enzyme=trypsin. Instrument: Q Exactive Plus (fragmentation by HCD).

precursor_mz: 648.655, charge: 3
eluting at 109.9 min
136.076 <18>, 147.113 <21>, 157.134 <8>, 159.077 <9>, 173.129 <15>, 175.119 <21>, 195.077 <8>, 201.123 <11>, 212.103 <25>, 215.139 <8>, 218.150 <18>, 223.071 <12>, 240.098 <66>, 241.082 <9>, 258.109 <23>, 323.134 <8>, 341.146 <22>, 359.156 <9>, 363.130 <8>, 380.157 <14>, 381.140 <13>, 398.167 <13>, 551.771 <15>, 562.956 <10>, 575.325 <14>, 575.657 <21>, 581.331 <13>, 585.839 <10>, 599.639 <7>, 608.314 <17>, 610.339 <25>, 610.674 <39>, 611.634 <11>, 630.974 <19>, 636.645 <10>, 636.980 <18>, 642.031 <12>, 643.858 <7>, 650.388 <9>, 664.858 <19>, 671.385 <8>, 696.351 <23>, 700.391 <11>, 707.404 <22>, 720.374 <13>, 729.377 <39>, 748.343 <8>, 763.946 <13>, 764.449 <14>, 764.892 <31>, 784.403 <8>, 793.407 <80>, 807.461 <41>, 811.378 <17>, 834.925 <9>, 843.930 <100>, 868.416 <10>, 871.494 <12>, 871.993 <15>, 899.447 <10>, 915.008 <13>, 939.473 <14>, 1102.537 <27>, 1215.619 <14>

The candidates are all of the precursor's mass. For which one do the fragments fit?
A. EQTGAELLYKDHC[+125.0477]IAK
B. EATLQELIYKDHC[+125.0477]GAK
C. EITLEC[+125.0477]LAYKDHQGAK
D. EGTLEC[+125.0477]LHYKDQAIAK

Result: A, EQTGAELLYKDHC[+125.0477]IAK. The b and y ions that match come to 16 for A, 2 for B, 2 for C and 2 for D.

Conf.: 99%
Assigned peaks: y1 147.113 | y2 218.150 | y5 696.351 | y6 811.378 | y7 939.473 | y8 1102.537 | y8 2+ 551.771 | y9 1215.619 | y9 2+ 608.314 | y10 2+ 664.858 | y11 2+ 729.377 | y12 2+ 764.892 | y13 2+ 793.407 | y14 2+ 843.930 | y14 3+ 562.956 | b2 258.109 | b3 359.156 | y2-NH3 201.123 | y11-H2O 2+ 720.374 | y13-H2O 2+ 784.403 | y14-H2O 2+ 834.925 | y15-NH3 2+ 899.447 | b2-H2O 240.098 | b2-NH3 241.082 | b3-H2O 341.146 | b4-H2O 398.167 | int TG 159.077 | immonium Y 136.076